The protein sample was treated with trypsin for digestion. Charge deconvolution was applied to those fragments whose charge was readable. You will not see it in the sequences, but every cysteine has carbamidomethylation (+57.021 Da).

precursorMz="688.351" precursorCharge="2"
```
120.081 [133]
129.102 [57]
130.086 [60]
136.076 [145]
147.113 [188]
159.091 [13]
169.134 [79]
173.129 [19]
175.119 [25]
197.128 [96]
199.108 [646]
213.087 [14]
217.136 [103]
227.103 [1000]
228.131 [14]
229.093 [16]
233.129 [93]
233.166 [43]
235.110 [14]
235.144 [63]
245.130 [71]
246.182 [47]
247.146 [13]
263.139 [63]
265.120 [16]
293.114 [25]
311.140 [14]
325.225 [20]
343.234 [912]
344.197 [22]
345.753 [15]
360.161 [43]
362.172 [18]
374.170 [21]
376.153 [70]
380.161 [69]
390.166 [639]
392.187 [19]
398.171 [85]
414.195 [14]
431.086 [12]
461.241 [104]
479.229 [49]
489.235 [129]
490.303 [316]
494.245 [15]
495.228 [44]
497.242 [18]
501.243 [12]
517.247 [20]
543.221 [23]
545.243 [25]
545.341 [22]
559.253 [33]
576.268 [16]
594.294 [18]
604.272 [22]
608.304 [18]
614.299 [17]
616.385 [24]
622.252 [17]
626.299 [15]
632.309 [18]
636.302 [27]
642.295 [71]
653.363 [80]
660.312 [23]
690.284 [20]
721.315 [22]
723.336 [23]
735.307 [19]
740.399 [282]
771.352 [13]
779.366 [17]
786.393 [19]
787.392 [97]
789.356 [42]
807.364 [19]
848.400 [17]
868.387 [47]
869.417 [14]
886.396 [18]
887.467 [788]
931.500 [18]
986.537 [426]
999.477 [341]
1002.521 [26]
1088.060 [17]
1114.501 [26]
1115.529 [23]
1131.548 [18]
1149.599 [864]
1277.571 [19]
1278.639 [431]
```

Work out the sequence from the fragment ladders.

With a charge of 2+, the precursor at m/z 688.351 amounts to 1374.687 Da as a neutral molecule.

From a start of water plus a proton (19.018), the y ions read from the C-terminal end:
y1 147.113: +128.095 = K
y2 246.182: +99.069 = V
y3 343.234: +97.052 = P
y4 490.303: +147.069 = F
y5 653.363: +163.060 = Y
y6 740.399: +87.036 = S
y7 887.467: +147.068 = F
y8 986.537: +99.070 = V
y9 1149.599: +163.062 = Y
y10 1278.639: +129.040 = a gap consistent with E
Between the last y ion and the whole peptide (MH+): 97.06 = P

b series, reading in from the N-terminus, initial value a proton (1.007):
b2 227.103: +226.096 = tentatively E + P, order unknown
b3 390.166: +163.063 = Y
b4 489.235: +99.069 = V
b5 636.302: +147.067 = F
b6 723.336: +87.034 = S
b7 886.396: +163.060 = Y

These singly charged ions give only part of the sequence: P<gap 129.040>YVFSYFPVK.

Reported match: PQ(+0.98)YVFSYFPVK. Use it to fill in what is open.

129.040: Q(+0.98), 129.043 by calculation
Whole peptide: calculated 1374.686 Da, measured 1374.687.

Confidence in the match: near certain
Assigned peaks: b2 at 227.103 | y3 at 343.234 | y9 at 1149.599 | y7 at 887.467 | a2 at 199.108 | b3 at 390.166 | y10 at 1278.639 | y8 at 986.537 | y4 at 490.303 | y6 at 740.399 | y1 at 147.113 | imm(Y) at 136.076 | imm(F) at 120.081 | b4 at 489.235 | a4 at 461.241 | internal PV at 197.128 | internal FSY at 398.171 | y5 at 653.363 | internal PV-CO at 169.134 | internal FP at 245.130 | internal FSY-H2O at 380.161 | internal YV-CO at 235.144 | internal YV at 263.139 | y1-NH3 at 130.086 | y1-H2O at 129.102 | b7-H2O at 868.387 | y2 at 246.182 | internal SYFP at 495.228 | b5 at 636.302 | internal Q(+0.98)Y at 293.114 | internal FSYF at 545.243 | b6 at 723.336 | internal FPV at 344.197 | y3-H2O at 325.225 | a5 at 608.304 | b7 at 886.396 | internal YVFS at 497.242 | a3 at 362.172 | internal Q(+0.98)Y-CO at 265.120 | internal FS at 235.110 | internal YF at 311.140 | internal VF at 247.146